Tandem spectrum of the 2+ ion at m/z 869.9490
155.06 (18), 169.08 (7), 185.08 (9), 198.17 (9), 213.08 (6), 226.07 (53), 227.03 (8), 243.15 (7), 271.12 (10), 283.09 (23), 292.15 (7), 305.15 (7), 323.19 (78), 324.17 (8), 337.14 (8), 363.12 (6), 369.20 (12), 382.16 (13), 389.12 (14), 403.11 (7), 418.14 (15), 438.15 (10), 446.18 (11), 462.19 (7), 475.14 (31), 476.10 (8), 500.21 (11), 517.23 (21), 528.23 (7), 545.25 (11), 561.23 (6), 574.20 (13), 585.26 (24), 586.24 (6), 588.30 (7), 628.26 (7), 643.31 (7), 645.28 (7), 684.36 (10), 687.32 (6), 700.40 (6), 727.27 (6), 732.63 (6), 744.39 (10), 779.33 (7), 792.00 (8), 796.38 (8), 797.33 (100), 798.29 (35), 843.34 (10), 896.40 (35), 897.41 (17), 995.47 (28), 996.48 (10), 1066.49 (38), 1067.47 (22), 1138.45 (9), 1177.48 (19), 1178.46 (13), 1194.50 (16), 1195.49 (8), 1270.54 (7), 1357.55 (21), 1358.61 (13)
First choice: VGPQYQAVVPDFDPAK[+8.0142] [0.99]
Formula: C74[13C]6H119N17[15N]2O24
Calculated monoisotopic mass: 1737.8817 Da
Matched intensity: 68%
From protein: REST corepressor 1 (RCOR1, Q9UKL0)
Location: 107-122
Organism: Homo sapiens
Observed mass: 1737.883 Da
Marked peaks:
155.06: y1
226.07: y2 or a3
305.15: y3-H2O
323.19: y3
382.16: b4
438.15: y4
517.23: a5
528.23: b5-NH3
545.25: b5
585.26: y5
586.24: y5 13C
645.28: a6
700.40: y6
727.27: b7-NH3
744.39: b7
779.33: y7-H2O
792.00: y14^2
797.33: y7
798.29: y7 13C
843.34: b8
896.40: y8
897.41: y8 13C
995.47: y9
996.48: y9 13C
1066.49: y10
1067.47: y10 13C
1177.48: y11-NH3
1178.46: y11-NH3 13C
1194.50: y11
1195.49: y11 13C
1357.55: y12
1358.61: y12 13C

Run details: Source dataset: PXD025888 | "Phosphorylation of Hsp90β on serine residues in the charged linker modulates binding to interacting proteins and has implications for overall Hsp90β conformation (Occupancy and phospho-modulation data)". Source species: Homo sapiens. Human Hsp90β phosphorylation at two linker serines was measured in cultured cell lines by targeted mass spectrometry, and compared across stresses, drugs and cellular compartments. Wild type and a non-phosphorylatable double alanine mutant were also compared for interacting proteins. Source instrument: Orbitrap Fusion. Fragment m/z values are accurate only to about 0.5.